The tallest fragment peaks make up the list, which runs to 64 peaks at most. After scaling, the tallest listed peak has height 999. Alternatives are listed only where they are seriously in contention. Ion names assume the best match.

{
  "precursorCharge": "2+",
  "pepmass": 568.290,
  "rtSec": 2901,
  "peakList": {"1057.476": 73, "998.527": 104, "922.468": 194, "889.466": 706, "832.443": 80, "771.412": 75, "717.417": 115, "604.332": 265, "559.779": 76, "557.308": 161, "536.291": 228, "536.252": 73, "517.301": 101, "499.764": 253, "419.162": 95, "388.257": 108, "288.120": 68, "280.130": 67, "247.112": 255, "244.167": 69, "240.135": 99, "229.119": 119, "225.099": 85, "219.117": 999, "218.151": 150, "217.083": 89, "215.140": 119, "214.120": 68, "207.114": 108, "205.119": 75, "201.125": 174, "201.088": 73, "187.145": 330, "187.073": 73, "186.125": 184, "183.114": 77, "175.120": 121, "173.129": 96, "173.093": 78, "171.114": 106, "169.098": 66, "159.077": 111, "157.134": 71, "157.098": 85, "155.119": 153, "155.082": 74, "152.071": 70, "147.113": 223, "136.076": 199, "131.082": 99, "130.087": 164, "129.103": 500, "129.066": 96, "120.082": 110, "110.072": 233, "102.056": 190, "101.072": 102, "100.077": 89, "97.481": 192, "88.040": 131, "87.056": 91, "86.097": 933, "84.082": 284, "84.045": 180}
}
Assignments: y1 +K (147.11), y2 +A (218.15), y4 +AV (388.26), y5 +E (517.30), y6 +S (604.33), y7 +I (717.42), y8 +D (832.44), y9 +G (889.47), b2 +M[Oxidation]V (247.11), b4 +GD (419.16), y1-H2O (129.10), y1-NH3 (130.09), y2-NH3 (201.13), b2-CH4SO (183.11), b3-CH4SO (240.14), a2 (219.12), parent-CH4SO++ (536.29), parent-NH3++ (559.78), int. VG (157.10), int. AV (171.11), int. EA-CO (173.09), int. EA (201.09), int. SE (217.08), int. DI (229.12), int. SEA (288.12), immonium E-H2O (84.05), immonium K-NH3 (84.08), immonium L/I (86.10), immonium D (88.04), immonium E (102.06)
Putative IDs:
1. M[Oxidation]VGDISEAVAK (prob. 99%)
Formula: C47H82N12O18S
Calculated mass: 1134.5591 Da
Explained intensity: 62%
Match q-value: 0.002
Cleavage: one end was not made by the enzyme
Residues the ladder does not order: M1-V2, A8-V9

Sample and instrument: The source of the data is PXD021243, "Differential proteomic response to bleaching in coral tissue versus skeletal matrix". Sample details: organism: Montipora capitata; material: skeletal matrix; treatment: non-bleached. Proteolytic enzyme: trypsin. Tandem mass spectra were obtained on Q Exactive by means of HCD fragmentation.